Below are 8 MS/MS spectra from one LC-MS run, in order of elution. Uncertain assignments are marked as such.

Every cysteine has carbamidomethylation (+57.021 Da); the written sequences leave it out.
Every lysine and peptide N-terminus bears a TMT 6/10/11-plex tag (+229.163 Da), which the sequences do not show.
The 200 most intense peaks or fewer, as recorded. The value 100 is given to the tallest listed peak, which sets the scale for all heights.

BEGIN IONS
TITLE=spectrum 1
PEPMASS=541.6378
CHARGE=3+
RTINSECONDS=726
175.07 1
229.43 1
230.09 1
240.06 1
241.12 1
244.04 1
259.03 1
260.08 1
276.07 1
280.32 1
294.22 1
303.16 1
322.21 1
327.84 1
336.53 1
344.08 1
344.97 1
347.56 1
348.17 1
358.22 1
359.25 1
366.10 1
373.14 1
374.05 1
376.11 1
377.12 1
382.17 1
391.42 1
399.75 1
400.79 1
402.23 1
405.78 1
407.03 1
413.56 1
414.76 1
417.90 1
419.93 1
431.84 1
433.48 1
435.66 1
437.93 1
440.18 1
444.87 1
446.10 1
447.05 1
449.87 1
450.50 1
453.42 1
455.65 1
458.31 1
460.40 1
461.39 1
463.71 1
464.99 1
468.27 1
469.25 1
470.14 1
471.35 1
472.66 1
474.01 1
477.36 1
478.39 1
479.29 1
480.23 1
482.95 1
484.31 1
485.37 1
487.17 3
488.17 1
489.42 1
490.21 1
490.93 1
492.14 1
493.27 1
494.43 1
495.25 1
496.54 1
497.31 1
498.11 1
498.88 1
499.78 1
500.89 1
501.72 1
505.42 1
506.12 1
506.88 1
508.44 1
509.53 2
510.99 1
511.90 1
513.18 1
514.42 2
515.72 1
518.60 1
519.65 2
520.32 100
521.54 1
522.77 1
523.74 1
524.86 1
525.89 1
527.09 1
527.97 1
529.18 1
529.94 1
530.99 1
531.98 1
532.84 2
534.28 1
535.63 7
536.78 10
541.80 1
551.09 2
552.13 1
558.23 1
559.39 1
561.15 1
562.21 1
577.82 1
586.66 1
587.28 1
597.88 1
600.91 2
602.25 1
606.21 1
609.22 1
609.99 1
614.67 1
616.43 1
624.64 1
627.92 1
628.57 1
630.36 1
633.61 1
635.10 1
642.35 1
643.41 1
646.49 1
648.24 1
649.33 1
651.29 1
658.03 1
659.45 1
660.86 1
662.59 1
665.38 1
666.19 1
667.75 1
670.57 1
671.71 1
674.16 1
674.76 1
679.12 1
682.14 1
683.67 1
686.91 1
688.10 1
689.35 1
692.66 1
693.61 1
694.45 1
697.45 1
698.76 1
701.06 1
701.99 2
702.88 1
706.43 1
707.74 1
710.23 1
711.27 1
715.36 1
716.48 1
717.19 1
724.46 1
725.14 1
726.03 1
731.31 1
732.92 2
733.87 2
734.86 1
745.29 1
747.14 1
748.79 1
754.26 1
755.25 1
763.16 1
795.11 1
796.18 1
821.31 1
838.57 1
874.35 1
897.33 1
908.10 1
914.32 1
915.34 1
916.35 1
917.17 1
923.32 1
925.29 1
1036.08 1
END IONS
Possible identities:
1. KQIEDQM[Oxidation]TR, 90%
Molecular formula: C62[13C]8H121N17[15N]2O22S | Precursor error: +3.2 ppm | Share of listed intensity explained: 10% | Cleavages seen: 1 of 8 | Protein's organism: Homo sapiens
Interpreted peaks: 535.63 is prec-18(3+), 536.78 is b5(2+), 551.09 is y4, 552.13 is y4 isotope

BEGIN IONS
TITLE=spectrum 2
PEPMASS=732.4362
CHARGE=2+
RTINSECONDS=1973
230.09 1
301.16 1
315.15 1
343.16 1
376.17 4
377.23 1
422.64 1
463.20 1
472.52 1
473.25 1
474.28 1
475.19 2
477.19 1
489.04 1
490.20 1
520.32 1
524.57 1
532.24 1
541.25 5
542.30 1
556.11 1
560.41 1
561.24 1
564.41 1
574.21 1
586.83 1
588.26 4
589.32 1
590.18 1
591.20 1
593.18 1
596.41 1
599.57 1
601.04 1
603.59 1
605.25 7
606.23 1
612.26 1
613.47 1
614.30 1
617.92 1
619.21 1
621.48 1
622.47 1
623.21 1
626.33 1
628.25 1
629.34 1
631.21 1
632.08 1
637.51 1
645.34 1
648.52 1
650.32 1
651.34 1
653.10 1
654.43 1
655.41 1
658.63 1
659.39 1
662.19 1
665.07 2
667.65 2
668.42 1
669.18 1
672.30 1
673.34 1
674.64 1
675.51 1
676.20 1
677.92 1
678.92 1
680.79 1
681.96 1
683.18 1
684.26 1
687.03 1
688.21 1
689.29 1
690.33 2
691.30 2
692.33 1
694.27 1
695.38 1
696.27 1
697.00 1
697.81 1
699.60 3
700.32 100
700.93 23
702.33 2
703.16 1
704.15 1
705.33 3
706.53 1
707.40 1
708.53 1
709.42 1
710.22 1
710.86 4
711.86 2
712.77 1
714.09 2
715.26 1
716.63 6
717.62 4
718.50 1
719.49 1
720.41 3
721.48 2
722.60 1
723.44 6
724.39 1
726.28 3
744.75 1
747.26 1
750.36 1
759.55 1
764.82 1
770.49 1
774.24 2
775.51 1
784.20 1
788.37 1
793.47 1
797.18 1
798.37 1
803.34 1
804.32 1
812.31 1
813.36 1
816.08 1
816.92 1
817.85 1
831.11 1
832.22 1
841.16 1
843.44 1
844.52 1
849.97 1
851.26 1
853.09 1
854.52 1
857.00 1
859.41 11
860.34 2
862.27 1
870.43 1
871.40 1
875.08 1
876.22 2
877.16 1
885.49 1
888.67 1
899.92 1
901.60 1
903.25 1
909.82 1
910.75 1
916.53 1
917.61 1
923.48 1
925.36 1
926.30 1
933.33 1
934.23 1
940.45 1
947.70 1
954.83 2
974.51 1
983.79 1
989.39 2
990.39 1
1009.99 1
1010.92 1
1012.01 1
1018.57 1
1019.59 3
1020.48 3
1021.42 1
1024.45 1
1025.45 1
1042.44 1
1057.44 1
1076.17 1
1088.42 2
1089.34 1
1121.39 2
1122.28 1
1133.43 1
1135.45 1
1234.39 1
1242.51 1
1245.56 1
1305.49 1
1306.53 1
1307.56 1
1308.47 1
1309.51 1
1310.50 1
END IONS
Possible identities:
1. LM[Oxidation]DAAELVK, 99%
Molecular formula: C59[13C]8H116N12[15N]2O19S | Precursor error: +7.3 ppm | Share of listed intensity explained: 42% | Cleavages seen: 4 of 8 | Protein's organism: Homo sapiens
Interpreted peaks: 376.17 is y1, 377.23 is y1 isotope, 588.26 is y3, 589.32 is y3 isotope, 605.25 is b3, 606.23 is b3 isotope, 700.32 is y4-17, 723.44 is prec-18(2+), 859.41 is y6, 860.34 is y6 isotope, 876.22 is b6, 877.16 is b6 isotope, 1088.42 is b8, 1089.34 is b8 isotope, 1121.39 is y8, 1122.28 is y8 isotope

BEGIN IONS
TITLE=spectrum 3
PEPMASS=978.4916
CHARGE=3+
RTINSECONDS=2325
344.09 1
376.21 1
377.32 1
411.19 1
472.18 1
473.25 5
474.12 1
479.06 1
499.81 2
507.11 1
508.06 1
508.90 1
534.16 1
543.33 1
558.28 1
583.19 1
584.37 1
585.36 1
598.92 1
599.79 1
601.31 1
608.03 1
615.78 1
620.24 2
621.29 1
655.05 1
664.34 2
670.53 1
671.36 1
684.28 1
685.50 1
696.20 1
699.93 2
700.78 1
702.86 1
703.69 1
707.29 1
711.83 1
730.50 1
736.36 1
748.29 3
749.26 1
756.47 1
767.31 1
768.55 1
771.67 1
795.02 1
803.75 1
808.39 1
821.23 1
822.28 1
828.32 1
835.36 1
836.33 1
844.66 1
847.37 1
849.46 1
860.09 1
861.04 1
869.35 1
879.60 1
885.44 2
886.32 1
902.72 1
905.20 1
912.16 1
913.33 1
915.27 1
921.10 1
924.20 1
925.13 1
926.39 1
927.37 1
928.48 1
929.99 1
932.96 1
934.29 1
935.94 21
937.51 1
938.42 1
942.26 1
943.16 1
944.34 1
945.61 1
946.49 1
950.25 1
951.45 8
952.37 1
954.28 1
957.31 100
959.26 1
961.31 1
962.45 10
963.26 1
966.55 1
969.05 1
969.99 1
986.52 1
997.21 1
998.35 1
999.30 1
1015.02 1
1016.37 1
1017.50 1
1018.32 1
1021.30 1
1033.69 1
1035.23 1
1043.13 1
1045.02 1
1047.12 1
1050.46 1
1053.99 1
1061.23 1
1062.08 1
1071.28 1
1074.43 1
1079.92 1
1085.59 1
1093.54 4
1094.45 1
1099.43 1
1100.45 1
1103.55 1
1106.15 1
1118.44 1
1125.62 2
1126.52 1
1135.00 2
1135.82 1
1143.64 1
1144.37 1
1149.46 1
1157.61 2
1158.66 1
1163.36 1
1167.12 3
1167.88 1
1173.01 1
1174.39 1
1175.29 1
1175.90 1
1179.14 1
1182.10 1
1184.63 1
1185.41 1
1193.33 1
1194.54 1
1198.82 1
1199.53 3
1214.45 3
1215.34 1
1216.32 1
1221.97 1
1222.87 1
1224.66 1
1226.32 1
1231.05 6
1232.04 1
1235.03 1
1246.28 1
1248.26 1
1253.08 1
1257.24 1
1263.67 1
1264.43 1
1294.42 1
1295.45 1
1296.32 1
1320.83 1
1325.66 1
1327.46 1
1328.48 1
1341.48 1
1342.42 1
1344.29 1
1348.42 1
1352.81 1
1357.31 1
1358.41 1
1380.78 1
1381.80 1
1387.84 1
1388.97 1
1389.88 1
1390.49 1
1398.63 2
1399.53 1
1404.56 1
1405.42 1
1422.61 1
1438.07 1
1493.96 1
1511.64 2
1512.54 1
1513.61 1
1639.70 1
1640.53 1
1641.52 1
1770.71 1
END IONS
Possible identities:
1. NYISQYSEIAIQMMM[Oxidation]HM[Oxidation]QPK, 50%
2. NYISQYSEIAIQMM[Oxidation]MHM[Oxidation]QPK, 20%
3. NYISQYSEIAIQM[Oxidation]MMHM[Oxidation]QPK, 15%
These differ only in where the modification sits.
Protein's organism: Homo sapiens
Interpreted peaks (top candidate): 473.25 is y2, 474.12 is y2 isotope, 699.93 is b10(2+), 748.29 is y4, 749.26 is y4 isotope, 885.44 is y5, 886.32 is y5 isotope, 951.45 is b14(2+), 1093.54 is b16(2+), 1167.12 is b17(2+), 1214.45 is b8, 1215.34 is b8 isotope, 1231.05 is b18(2+)

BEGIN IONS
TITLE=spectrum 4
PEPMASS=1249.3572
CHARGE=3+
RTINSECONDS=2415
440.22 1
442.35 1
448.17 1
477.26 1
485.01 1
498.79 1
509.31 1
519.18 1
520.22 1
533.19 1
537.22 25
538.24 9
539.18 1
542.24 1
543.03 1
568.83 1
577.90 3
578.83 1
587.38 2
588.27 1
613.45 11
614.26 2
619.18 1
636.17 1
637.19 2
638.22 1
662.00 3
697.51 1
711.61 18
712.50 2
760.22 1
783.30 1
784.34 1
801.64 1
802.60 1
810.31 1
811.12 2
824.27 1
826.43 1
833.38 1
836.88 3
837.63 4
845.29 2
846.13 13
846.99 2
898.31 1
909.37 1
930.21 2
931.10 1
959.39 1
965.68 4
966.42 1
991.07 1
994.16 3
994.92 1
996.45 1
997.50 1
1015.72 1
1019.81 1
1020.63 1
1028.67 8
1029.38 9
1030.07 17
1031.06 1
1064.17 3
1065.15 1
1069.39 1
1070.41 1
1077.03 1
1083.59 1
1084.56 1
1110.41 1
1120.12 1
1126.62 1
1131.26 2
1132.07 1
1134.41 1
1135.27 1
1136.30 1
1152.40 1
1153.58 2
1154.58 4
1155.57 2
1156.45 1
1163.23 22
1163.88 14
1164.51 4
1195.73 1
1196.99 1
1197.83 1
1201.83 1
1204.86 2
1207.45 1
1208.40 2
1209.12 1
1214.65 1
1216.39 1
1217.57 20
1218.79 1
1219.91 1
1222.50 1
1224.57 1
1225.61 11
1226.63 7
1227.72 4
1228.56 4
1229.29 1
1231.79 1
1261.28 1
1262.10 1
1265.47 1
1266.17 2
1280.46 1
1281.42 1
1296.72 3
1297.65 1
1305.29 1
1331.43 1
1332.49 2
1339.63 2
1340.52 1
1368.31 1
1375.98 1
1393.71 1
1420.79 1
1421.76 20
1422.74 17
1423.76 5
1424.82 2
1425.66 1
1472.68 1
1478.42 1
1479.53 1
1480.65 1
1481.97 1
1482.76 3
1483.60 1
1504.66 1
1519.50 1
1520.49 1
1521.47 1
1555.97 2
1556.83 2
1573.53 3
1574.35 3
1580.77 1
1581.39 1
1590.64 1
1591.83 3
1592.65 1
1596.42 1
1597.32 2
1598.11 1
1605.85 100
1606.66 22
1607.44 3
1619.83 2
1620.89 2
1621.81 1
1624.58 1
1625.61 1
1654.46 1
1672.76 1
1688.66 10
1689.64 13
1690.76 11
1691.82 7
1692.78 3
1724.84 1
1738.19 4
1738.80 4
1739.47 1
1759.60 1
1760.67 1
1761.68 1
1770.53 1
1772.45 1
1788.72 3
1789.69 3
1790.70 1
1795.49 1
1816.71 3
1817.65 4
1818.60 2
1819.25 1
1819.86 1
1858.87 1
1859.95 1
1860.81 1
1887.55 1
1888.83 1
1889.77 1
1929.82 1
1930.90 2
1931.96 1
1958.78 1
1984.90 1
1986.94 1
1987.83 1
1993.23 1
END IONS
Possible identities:
1. KPAAGLSAAPVPTAPAAGAPLM[Oxidation]DFGNDFVPPAPR, 90%
Molecular formula: C165[13C]8H271N41[15N]2O47S | Precursor error: +11.5 ppm | Share of listed intensity explained: 53% | Cleavages seen: 11 of 33 | Protein's organism: Homo sapiens
Interpreted peaks: 537.22 is y5, 538.24 is y5 isotope, 577.90 is b8(2+), 613.45 is b9(2+), 662.00 is b10(2+), 711.61 is b11(2+), 846.13 is b14(2+), 965.68 is b17(2+), 994.16 is b18(2+), 1028.67 is y20(2+), 1030.07 is b19(2+), 1064.17 is y21(2+), 1154.58 is b8, 1155.57 is b8 isotope, 1163.23 is y23(2+), 1225.61 is b9, 1226.63 is b9 isotope, 1296.72 is y26(2+), 1339.63 is b24(2+), 1421.76 is b11, 1422.74 is b11 isotope, 1573.53 is y14-18, 1574.35 is y14-18 isotope, 1591.83 is a13, 1605.85 is b29(2+), 1688.66 is y15, 1816.71 is y17

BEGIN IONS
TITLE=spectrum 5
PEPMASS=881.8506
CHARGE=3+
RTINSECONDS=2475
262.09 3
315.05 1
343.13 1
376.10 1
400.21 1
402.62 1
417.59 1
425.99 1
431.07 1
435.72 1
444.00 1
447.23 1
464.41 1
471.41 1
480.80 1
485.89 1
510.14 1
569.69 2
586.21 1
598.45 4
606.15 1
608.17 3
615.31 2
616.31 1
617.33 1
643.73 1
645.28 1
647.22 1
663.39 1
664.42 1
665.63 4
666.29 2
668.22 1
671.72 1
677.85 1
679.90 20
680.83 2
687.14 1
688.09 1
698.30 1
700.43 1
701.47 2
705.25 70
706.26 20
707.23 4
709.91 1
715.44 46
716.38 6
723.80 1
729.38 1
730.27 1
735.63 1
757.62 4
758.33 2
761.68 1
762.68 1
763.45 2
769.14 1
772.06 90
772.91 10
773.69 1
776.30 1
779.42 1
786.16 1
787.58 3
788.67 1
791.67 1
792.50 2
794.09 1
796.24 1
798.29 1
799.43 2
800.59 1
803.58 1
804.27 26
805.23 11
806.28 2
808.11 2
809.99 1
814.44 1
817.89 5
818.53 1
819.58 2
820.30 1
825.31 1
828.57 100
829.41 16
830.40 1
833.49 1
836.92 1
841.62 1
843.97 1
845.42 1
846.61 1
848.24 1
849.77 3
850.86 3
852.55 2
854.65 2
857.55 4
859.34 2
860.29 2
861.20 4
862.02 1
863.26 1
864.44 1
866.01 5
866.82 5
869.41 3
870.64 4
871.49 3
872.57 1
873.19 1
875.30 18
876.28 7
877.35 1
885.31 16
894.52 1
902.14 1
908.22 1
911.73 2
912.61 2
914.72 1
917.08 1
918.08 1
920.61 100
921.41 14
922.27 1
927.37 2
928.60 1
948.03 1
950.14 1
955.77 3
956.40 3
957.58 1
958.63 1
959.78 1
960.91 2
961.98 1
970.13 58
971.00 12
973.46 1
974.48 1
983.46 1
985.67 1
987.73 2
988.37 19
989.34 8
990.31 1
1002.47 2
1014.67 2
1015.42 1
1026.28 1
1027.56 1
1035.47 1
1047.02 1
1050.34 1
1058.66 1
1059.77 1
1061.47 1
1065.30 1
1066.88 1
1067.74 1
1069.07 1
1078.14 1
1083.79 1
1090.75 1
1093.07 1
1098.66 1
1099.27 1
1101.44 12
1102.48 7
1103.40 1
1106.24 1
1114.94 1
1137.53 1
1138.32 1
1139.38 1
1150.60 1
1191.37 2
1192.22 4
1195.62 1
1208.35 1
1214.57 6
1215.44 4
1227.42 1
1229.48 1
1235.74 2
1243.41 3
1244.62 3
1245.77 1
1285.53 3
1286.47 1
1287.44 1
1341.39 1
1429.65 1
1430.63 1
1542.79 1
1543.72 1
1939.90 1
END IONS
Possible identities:
1. IKVAGPNGYAILLAVPGSSDSR, 99%
Molecular formula: C113[13C]8H201N29[15N]2O34 | Precursor error: +5.2 ppm | Share of listed intensity explained: 70% | Cleavages seen: 13 of 21 | Protein's organism: Homo sapiens
Interpreted peaks: 262.09 is y2, 598.45 is b8(2+), 608.17 is y6, 679.90 is b9(2+), 705.25 is y7, 706.26 is y7 isotope, 715.44 is b10(2+), 772.06 is b11(2+), 799.43 is b3, 800.59 is b3 isotope, 804.27 is y8, 805.23 is y8 isotope, 819.58 is b12-18(2+), 828.57 is b12(2+), 859.34 is y17(2+), 870.64 is b4, 875.30 is y9, 876.28 is y9 isotope, 885.31 is b13(2+), 920.61 is b14(2+), 970.13 is b15(2+), 988.37 is y10, 989.34 is y10 isotope, 1101.44 is y11, 1102.48 is y11 isotope, 1214.57 is y12, 1215.44 is y12 isotope, 1285.53 is y13, 1286.47 is y13 isotope

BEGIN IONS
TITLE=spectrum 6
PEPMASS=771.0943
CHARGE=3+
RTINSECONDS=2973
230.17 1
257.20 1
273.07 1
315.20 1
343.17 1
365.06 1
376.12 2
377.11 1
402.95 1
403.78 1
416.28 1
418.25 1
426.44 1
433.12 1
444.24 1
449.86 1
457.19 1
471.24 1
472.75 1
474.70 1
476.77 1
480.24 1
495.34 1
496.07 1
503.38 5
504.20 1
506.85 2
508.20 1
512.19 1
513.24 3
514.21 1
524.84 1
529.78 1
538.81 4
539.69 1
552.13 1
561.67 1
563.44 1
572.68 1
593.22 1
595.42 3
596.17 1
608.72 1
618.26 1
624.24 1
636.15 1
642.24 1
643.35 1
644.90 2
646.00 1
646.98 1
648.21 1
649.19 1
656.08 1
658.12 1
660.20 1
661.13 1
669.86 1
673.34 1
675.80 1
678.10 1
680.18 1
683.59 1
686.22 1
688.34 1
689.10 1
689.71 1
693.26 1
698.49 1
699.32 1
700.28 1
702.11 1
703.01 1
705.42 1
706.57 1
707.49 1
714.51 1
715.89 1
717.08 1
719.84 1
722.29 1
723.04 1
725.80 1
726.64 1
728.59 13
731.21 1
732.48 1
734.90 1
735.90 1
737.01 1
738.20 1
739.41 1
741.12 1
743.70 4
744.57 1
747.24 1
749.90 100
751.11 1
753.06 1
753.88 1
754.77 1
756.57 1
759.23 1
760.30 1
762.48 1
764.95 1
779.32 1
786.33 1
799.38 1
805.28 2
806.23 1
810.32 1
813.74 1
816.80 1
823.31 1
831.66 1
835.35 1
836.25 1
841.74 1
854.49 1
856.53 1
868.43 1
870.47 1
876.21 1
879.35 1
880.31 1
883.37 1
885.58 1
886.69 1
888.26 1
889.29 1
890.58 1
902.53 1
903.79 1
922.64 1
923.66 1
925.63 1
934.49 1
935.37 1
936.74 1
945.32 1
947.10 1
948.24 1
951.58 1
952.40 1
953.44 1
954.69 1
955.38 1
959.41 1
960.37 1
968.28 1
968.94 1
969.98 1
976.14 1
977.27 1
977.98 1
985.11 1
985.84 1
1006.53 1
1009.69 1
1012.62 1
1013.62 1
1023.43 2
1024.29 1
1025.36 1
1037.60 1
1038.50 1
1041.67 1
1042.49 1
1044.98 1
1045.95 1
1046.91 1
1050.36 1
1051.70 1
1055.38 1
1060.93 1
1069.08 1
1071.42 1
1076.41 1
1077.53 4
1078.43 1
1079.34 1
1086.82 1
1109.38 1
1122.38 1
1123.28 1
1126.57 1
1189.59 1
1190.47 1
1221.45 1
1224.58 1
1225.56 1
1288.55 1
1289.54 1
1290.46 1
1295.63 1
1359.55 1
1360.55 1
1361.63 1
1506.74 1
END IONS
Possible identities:
1. LTPFM[Oxidation]LGALVAM[Oxidation]YEHK, 90%
Molecular formula: C101[13C]8H173N21[15N]2O27S2 | Precursor error: +3.8 ppm | Share of listed intensity explained: 4% | Cleavages seen: 3 of 15 | Protein's organism: Homo sapiens
Interpreted peaks: 538.81 is b8(2+), 595.42 is b9(2+), 1023.43 is y6, 1024.29 is y6 isotope

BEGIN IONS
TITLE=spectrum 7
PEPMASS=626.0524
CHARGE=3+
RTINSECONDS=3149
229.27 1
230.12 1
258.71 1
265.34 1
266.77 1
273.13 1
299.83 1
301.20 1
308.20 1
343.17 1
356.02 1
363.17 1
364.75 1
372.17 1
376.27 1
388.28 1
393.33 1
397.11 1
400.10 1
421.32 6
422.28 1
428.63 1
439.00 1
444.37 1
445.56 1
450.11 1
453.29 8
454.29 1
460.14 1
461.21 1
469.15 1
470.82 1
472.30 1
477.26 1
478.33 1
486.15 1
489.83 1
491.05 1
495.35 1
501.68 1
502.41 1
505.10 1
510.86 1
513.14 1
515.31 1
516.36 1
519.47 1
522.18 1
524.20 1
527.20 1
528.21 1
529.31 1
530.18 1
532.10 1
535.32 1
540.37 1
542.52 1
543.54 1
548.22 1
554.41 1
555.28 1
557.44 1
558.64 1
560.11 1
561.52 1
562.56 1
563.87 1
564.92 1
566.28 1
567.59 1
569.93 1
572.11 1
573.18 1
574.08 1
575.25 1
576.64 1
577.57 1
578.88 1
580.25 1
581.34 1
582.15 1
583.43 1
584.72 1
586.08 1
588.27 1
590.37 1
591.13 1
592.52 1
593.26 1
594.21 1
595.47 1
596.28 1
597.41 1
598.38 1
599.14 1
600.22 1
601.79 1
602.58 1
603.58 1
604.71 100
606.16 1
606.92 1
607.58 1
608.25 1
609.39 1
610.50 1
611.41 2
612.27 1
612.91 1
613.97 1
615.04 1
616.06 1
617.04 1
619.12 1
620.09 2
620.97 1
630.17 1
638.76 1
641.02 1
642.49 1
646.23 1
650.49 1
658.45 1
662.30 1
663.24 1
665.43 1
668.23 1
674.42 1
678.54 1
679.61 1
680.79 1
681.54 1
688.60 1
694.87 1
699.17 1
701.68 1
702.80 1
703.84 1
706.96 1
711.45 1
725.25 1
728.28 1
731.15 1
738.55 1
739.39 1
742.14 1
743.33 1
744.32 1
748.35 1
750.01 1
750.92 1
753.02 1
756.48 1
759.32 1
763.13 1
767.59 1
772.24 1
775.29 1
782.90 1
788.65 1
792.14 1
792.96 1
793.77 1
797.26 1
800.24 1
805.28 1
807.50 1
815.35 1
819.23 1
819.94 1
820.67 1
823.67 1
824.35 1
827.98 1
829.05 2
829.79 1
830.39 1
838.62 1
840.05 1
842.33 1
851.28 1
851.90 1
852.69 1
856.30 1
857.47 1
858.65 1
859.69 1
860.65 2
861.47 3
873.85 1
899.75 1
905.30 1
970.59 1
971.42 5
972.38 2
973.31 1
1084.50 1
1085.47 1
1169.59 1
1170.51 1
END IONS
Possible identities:
1. AVETLLDLIM[Oxidation]KR, 60%
2. other, 40%
Interpreted peaks: 453.29 is y5(2+), 971.42 is b7, 972.38 is b7 isotope

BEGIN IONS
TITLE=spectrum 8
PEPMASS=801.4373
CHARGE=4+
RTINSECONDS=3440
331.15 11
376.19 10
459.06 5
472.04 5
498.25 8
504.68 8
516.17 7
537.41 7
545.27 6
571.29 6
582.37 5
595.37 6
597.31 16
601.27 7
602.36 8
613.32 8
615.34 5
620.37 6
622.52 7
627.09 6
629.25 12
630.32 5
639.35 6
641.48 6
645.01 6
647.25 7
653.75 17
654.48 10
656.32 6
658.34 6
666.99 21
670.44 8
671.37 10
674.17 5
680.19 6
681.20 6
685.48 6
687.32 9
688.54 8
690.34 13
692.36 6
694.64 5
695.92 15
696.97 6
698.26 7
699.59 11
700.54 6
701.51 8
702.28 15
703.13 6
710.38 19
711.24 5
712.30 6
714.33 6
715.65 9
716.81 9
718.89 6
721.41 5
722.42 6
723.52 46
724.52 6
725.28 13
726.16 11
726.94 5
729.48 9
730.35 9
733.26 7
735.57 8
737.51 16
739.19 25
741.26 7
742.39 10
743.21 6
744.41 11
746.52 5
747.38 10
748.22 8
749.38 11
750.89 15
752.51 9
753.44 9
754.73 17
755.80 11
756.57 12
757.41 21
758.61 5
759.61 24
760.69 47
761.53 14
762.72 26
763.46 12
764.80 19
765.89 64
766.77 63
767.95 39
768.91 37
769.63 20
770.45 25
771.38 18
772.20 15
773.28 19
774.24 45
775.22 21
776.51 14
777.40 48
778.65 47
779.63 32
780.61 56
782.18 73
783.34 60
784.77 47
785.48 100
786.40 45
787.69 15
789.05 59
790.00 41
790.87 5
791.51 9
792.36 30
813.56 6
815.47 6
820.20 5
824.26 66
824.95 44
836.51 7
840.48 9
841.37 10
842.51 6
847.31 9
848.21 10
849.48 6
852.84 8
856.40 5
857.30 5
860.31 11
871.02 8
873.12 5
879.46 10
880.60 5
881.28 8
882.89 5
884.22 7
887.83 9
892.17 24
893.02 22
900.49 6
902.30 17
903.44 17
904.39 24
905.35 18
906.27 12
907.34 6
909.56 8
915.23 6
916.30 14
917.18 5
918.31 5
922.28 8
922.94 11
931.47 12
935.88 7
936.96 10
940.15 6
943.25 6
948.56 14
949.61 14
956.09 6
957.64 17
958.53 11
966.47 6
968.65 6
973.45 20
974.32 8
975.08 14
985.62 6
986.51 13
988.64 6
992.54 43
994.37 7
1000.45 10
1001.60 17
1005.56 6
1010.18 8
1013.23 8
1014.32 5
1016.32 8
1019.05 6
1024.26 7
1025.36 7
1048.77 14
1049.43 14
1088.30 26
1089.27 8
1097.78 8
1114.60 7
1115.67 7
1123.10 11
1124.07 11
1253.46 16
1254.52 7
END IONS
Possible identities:
1. QKVFLEELMAPVASIWLSQDM[Oxidation]HR, 99%
Molecular formula: C139[13C]8H234N34[15N]2O39S2 | Precursor error: +3.6 ppm | Share of listed intensity explained: 9% | Cleavages seen: 7 of 22 | Protein's organism: Homo sapiens
Interpreted peaks: 702.28 is y5, 703.13 is y5 isotope, 723.52 is b8(2+), 778.65 is y13(2+), 789.05 is b9(2+) or y6, 879.46 is y15(2+), 902.30 is y7, 1000.45 is y17(2+), 1001.60 is b14(2+), 1088.30 is y8, 1089.27 is y8 isotope

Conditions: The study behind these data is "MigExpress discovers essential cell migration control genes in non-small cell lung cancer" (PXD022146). The sample was taken from Homo sapiens. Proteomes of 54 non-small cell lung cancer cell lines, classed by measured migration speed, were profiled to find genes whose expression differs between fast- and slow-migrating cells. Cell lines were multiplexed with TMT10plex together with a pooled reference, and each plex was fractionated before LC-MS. Experimental condition: material: cultured cells (cell lysate); medium: RPMI with 10% FBS. Enzyme: trypsin. Acquired on Orbitrap Fusion Lumos with CID. Fragment tolerance: 0.5 m/z.